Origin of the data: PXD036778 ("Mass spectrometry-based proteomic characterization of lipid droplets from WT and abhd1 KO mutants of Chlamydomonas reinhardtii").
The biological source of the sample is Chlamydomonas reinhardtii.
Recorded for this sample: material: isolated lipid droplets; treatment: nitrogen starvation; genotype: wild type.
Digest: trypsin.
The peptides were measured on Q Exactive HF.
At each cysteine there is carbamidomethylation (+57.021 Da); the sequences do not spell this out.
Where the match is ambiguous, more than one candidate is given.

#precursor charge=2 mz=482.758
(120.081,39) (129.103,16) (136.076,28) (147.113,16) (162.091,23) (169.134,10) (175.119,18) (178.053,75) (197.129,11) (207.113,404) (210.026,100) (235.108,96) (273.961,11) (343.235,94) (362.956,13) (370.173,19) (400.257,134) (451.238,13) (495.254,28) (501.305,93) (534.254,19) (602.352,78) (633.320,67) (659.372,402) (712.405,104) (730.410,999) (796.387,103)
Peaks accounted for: 120.081 immonium F; 129.103 y_1-H2O; 147.113 y_1; 169.134 internal-PV-CO; 197.129 internal-PV; 207.113 a_2; 235.108 b_2; 343.235 y_3; 400.257 y_4; 501.305 y_5; 602.352 y_6; 659.372 y_7; 712.405 y_8-H2O; 730.410 y_8
Proposed peptide: SFAGTTGPVK
Reliability: confident
Close rivals: -
Calculated mass: 963.5025 Da; Matched intensity: 83%; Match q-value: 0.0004; Residues the ladder does not order: S1-F2, P8-V9